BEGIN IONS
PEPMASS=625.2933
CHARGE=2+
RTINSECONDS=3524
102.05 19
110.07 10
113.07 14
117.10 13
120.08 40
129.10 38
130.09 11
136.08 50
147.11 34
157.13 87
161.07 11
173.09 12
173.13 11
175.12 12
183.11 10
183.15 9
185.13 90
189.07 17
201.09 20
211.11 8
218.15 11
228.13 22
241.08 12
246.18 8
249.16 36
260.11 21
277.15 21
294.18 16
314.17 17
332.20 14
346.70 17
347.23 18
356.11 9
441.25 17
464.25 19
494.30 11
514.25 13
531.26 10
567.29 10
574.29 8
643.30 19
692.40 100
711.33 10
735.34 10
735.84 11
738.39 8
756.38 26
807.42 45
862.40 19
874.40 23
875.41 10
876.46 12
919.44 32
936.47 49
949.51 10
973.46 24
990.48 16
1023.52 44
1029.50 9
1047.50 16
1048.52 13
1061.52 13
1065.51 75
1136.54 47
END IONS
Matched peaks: [(175.12, "y1 +R"), (514.25, "y4 +HAM"), (643.30, "y5 +E"), (756.38, "y6 +L"), (919.44, "y7 +Y"), (990.48, "y8 +A"), (1061.52, "y9 +A"), (531.26, "y9++"), (189.07, "b2 +GM"), (260.11, "b3 +A"), (161.07, "a2"), (102.05, "immonium E"), (110.07, "immonium H"), (136.08, "immonium Y")]
Best match: GMAAYLEHAMR (firm)
Mods: none
Chemical formula: C53H84N16O15S2
Error: -1.8 ppm
Share of listed intensity explained: 18%
Bond coverage: 7 of 10
From protein: Hydroxylamine reductase (hcp, A0A6N2UY24)
Protein positions: 156-166
Taxon: Bacteroides intestinalis
Residues the ladder does not order: G1-M2, H8-M10
Looks chimeric with: LAEEDPTFTVK (2+), giving y1 147.11, b2 185.13, y2 246.18, b3 314.17, y4 494.30, y6 692.40, y7 807.42, y8 936.47, y9 1065.51, y10 1136.54

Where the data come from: The sample was digested using trypsin. Run on Orbitrap Exploris 480, fragmented with HCD.